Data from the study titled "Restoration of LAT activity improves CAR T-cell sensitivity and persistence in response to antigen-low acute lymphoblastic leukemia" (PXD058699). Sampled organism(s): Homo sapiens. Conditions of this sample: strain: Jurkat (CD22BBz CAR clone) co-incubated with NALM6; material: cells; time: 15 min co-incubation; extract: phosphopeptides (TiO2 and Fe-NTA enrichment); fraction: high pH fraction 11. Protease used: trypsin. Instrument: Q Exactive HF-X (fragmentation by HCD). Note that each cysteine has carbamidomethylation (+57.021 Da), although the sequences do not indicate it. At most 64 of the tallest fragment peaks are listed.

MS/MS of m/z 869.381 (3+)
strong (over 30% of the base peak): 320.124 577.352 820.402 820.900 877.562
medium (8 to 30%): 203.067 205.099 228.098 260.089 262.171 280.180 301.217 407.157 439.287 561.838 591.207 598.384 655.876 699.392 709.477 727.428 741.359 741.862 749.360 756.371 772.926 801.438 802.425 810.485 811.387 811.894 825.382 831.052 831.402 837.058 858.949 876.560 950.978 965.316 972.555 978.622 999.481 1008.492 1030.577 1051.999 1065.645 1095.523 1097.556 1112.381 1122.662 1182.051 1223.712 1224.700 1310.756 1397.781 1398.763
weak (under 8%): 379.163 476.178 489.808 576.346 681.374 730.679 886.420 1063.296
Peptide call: FGDSSDS(ph)DNGFSSTGSTPAK(+4)PTVEK(+4), 65%; alternatively FGDSS(ph)DSDNGFSSTGSTPAK(+4)PTVEK(+4), 20%
Positional isomers that this scan does not fully resolve.
Peak assignments, taking the likeliest candidate:
| m/z | ion |
|---|---|
| 280.180 | y2 |
| 577.352 | y5 |
| 709.477 | y6 |
| 877.562 | y8 |
| 439.287 | y8 2+ |
| 978.622 | y9 |
| 489.808 | y9 2+ |
| 1065.645 | y10 |
| 1122.662 | y11 |
| 561.838 | y11 2+ |
| 1223.712 | y12 |
| 1310.756 | y13 |
| 655.876 | y13 2+ |
| 1397.781 | y14 |
| 699.392 | y14 2+ |
| 772.926 | y15 2+ |
| 801.438 | y16 2+ |
| 999.481 | y19 2+ |
| 205.099 | b2 |
| 320.124 | b3 |
| 407.157 | b4 |
| 262.171 | y2-H2O |
| 476.178 | b5-H2O |
| 591.207 | b6-H2O |
| 379.163 | a4 |
| 203.067 | int(DS) |
| 260.089 | int(GDS) |
| 301.217 | int(PAK(+4)) |